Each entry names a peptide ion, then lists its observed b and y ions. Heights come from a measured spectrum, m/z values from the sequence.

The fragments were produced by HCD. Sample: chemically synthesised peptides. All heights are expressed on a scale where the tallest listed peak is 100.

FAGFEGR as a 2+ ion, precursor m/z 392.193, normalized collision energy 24
1. MZ=175.119, height=1, label=y1
2. MZ=219.113, height=25, label=b2
3. MZ=232.140, height=6, label=y2
4. MZ=254.629, height=1, label=y4 2+
5. MZ=276.134, height=4, label=b3
6. MZ=283.140, height=1, label=y5 2+
7. MZ=318.659, height=1, label=y6 2+
8. MZ=361.183, height=7, label=y3
9. MZ=423.203, height=1, label=b4
10. MZ=508.251, height=7, label=y4
11. MZ=565.273, height=100, label=y5
12. MZ=636.310, height=38, label=y6

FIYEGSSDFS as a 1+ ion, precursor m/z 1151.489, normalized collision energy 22
1. MZ=253.118, height=3, label=y2
2. MZ=261.160, height=9, label=b2
3. MZ=368.145, height=2, label=y3
4. MZ=424.223, height=12, label=b3
5. MZ=455.177, height=4, label=y4
6. MZ=542.209, height=5, label=y5
7. MZ=553.266, height=27, label=b4
8. MZ=599.231, height=38, label=y6
9. MZ=610.287, height=21, label=b5
10. MZ=697.319, height=31, label=b6
11. MZ=728.273, height=53, label=y7
12. MZ=784.351, height=19, label=b7
13. MZ=891.337, height=100, label=y8
14. MZ=899.378, height=95, label=b8
15. MZ=1004.421, height=3, label=y9
16. MZ=1046.447, height=85, label=b9

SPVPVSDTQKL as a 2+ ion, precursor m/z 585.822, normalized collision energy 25
1. MZ=132.102, height=1, label=y1
2. MZ=185.092, height=17, label=b2
3. MZ=260.197, height=2, label=y2
4. MZ=284.160, height=42, label=b3
5. MZ=381.213, height=1, label=b4
6. MZ=388.255, height=1, label=y3
7. MZ=444.245, height=21, label=y8 2+
8. MZ=480.282, height=2, label=b5
9. MZ=489.303, height=2, label=y4
10. MZ=493.779, height=16, label=y9 2+
11. MZ=542.306, height=3, label=y10 2+
12. MZ=567.314, height=1, label=b6
13. MZ=604.330, height=1, label=y5
14. MZ=682.341, height=2, label=b7
15. MZ=691.362, height=5, label=y6
16. MZ=783.388, height=1, label=b8
17. MZ=790.430, height=4, label=y7
18. MZ=887.483, height=100, label=y8
19. MZ=911.447, height=4, label=b9
20. MZ=986.552, height=7, label=y9
21. MZ=1039.542, height=1, label=b10

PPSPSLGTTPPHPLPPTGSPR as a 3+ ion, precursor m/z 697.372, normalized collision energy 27
1. MZ=175.119, height=4, label=y1
2. MZ=356.193, height=55, label=y7 2+
3. MZ=461.261, height=10, label=y9 2+
4. MZ=585.301, height=79, label=b12 2+
5. MZ=614.326, height=6, label=y6
6. MZ=626.844, height=24, label=y12 2+
7. MZ=633.828, height=12, label=b13 2+
8. MZ=677.367, height=3, label=y13 2+
9. MZ=690.370, height=76, label=b14 2+
10. MZ=711.378, height=82, label=y7
11. MZ=756.402, height=10, label=y15 2+
12. MZ=812.944, height=4, label=y16 2+
13. MZ=824.462, height=7, label=y8
14. MZ=838.430, height=24, label=b9
15. MZ=856.460, height=5, label=y17 2+
16. MZ=866.457, height=4, label=b18 2+
17. MZ=904.986, height=13, label=y18 2+
18. MZ=909.973, height=4, label=b19 2+
19. MZ=921.515, height=100, label=y9
20. MZ=948.502, height=8, label=y19 2+
21. MZ=997.029, height=10, label=y20 2+
22. MZ=1169.595, height=27, label=b12
23. MZ=1379.732, height=4, label=b14

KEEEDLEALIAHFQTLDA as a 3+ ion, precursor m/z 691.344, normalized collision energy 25
1. MZ=205.082, height=100, label=y2
2. MZ=258.145, height=1, label=b2
3. MZ=318.166, height=7, label=y3
4. MZ=419.214, height=8, label=y4
5. MZ=437.195, height=5, label=b7 2+
6. MZ=472.714, height=13, label=b8 2+
7. MZ=508.264, height=1, label=y9 2+
8. MZ=529.256, height=11, label=b9 2+
9. MZ=547.272, height=1, label=y5
10. MZ=585.798, height=5, label=b10 2+
11. MZ=621.317, height=2, label=b11 2+
12. MZ=631.257, height=4, label=b5
13. MZ=689.846, height=6, label=b12 2+
14. MZ=744.341, height=5, label=b6
15. MZ=763.380, height=8, label=b13 2+
16. MZ=827.410, height=61, label=b14 2+
17. MZ=831.400, height=1, label=y7
18. MZ=873.384, height=11, label=b7
19. MZ=877.933, height=82, label=b15 2+
20. MZ=902.437, height=4, label=y8
21. MZ=934.475, height=84, label=b16 2+
22. MZ=944.421, height=20, label=b8
23. MZ=991.989, height=36, label=b17 2+
24. MZ=1057.505, height=14, label=b9
25. MZ=1170.589, height=2, label=b10
26. MZ=1241.626, height=2, label=b11

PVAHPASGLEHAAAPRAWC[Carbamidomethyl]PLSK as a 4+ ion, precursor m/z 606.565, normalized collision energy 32
1. MZ=147.113, height=4, label=y1
2. MZ=197.128, height=2, label=b2
3. MZ=234.145, height=2, label=y2
4. MZ=268.166, height=2, label=b3
5. MZ=405.224, height=3, label=b4
6. MZ=488.922, height=1, label=y13 3+
7. MZ=548.780, height=2, label=b11 2+
8. MZ=557.795, height=1, label=y9 2+
9. MZ=584.299, height=2, label=b12 2+
10. MZ=607.317, height=100, label=b18 3+
11. MZ=628.832, height=2, label=y11 2+
12. MZ=673.679, height=5, label=y19 3+
13. MZ=717.368, height=1, label=b8
14. MZ=732.880, height=1, label=y13 2+
15. MZ=797.401, height=1, label=y14 2+
16. MZ=925.970, height=2, label=y17 2+
17. MZ=959.495, height=2, label=b10
18. MZ=961.489, height=1, label=y18 2+
19. MZ=1010.015, height=2, label=y19 2+
20. MZ=1078.545, height=1, label=y20 2+

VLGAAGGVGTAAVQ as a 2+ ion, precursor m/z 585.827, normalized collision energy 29
1. MZ=147.076, height=100, label=y1
2. MZ=213.160, height=7, label=b2
3. MZ=246.145, height=31, label=y2
4. MZ=270.181, height=5, label=b3
5. MZ=317.182, height=3, label=y3
6. MZ=341.218, height=3, label=b4
7. MZ=412.255, height=3, label=b5
8. MZ=469.277, height=2, label=b6
9. MZ=526.298, height=7, label=b7
10. MZ=625.367, height=8, label=b8
11. MZ=682.388, height=3, label=b9
12. MZ=702.378, height=1, label=y8
13. MZ=783.436, height=5, label=b10
14. MZ=854.473, height=11, label=b11
15. MZ=925.510, height=21, label=b12
16. MZ=1024.579, height=6, label=b13

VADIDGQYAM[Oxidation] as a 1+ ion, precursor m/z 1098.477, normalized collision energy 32
1. MZ=166.053, height=54, label=y1
2. MZ=171.113, height=16, label=b2
3. MZ=237.090, height=62, label=y2
4. MZ=286.140, height=100, label=b3
5. MZ=399.224, height=18, label=b4
6. MZ=400.154, height=33, label=y3
7. MZ=514.251, height=28, label=b5
8. MZ=528.212, height=4, label=y4
9. MZ=571.272, height=7, label=b6
10. MZ=585.234, height=5, label=y5
11. MZ=699.331, height=21, label=b7
12. MZ=862.394, height=11, label=b8

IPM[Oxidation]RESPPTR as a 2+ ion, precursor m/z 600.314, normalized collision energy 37
1. MZ=175.119, height=100, label=y1
2. MZ=211.144, height=7, label=b2
3. MZ=421.728, height=8, label=y7 2+
4. MZ=470.272, height=23, label=y4
5. MZ=543.772, height=5, label=y9 2+
6. MZ=557.304, height=25, label=y5
7. MZ=686.347, height=24, label=y6

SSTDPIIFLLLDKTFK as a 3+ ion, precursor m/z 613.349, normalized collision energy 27
1. MZ=147.113, height=7, label=y1
2. MZ=175.071, height=29, label=b2
3. MZ=262.166, height=2, label=y4 2+
4. MZ=276.119, height=1, label=b3
5. MZ=294.181, height=3, label=y2
6. MZ=376.221, height=1, label=y6 2+
7. MZ=391.146, height=6, label=b4
8. MZ=395.229, height=3, label=y3
9. MZ=432.763, height=2, label=y7 2+
10. MZ=489.305, height=1, label=y8 2+
11. MZ=523.324, height=5, label=y4
12. MZ=562.839, height=4, label=y9 2+
13. MZ=601.283, height=1, label=b6
14. MZ=619.381, height=7, label=y10 2+
15. MZ=638.351, height=7, label=y5
16. MZ=675.923, height=5, label=y11 2+
17. MZ=714.367, height=1, label=b7
18. MZ=724.450, height=100, label=y12 2+
19. MZ=751.435, height=13, label=y6
20. MZ=781.963, height=41, label=y13 2+
21. MZ=832.487, height=90, label=y14 2+
22. MZ=861.435, height=2, label=b8
23. MZ=864.519, height=13, label=y7
24. MZ=876.003, height=15, label=y15 2+
25. MZ=977.603, height=7, label=y8
26. MZ=1124.671, height=14, label=y9
27. MZ=1237.755, height=7, label=y10
28. MZ=1350.839, height=1, label=y11

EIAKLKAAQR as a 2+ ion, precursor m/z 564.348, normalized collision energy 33
1. MZ=175.119, height=19, label=y1
2. MZ=243.134, height=9, label=b2
3. MZ=407.767, height=18, label=y7 2+
4. MZ=443.285, height=60, label=y8 2+
5. MZ=445.252, height=31, label=y4
6. MZ=499.827, height=15, label=y9 2+
7. MZ=555.350, height=100, label=b5
8. MZ=573.347, height=52, label=y5
9. MZ=686.431, height=75, label=y6
10. MZ=814.526, height=22, label=y7
11. MZ=885.563, height=40, label=y8

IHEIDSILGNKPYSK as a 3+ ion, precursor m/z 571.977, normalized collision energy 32
1. MZ=147.113, height=17, label=y1
2. MZ=199.108, height=4, label=y3 2+
3. MZ=234.145, height=15, label=y2
4. MZ=251.150, height=63, label=b2
5. MZ=348.172, height=4, label=b6 2+
6. MZ=368.703, height=5, label=y6 2+
7. MZ=380.193, height=32, label=b3
8. MZ=397.208, height=19, label=y3
9. MZ=397.214, height=19, label=y7 2+
10. MZ=453.756, height=32, label=y8 2+
11. MZ=493.277, height=8, label=b4
12. MZ=494.261, height=72, label=y4
13. MZ=510.298, height=3, label=y9 2+
14. MZ=553.814, height=8, label=y10 2+
15. MZ=608.304, height=14, label=b5
16. MZ=611.327, height=9, label=y11 2+
17. MZ=622.356, height=8, label=y5
18. MZ=667.869, height=15, label=y12 2+
19. MZ=695.336, height=69, label=b6
20. MZ=732.391, height=45, label=y13 2+
21. MZ=736.399, height=14, label=y6
22. MZ=793.420, height=100, label=y7
23. MZ=800.920, height=9, label=y14 2+
24. MZ=808.420, height=36, label=b7
25. MZ=906.504, height=58, label=y8
26. MZ=921.504, height=4, label=b8
27. MZ=1106.620, height=3, label=y10
28. MZ=1221.647, height=6, label=y11

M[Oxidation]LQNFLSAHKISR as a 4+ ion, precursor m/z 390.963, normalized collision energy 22
1. MZ=175.119, height=2, label=y1
2. MZ=252.169, height=1, label=y4 2+
3. MZ=261.127, height=2, label=b2
4. MZ=262.151, height=1, label=y2
5. MZ=266.824, height=3, label=y7 3+
6. MZ=304.519, height=1, label=y8 3+
7. MZ=320.698, height=14, label=y5 2+
8. MZ=353.542, height=1, label=y9 3+
9. MZ=356.217, height=6, label=y6 2+
10. MZ=375.235, height=5, label=y3
11. MZ=389.185, height=5, label=b3
12. MZ=391.556, height=11, label=y10 3+
13. MZ=399.733, height=100, label=y7 2+
14. MZ=456.275, height=44, label=y8 2+
15. MZ=471.937, height=1, label=y12 3+
16. MZ=503.228, height=17, label=b4
17. MZ=503.330, height=6, label=y4
18. MZ=529.809, height=6, label=y9 2+
19. MZ=586.830, height=1, label=y10 2+
20. MZ=640.389, height=2, label=y5
21. MZ=650.297, height=14, label=b5
22. MZ=711.426, height=1, label=y6
23. MZ=798.458, height=1, label=y7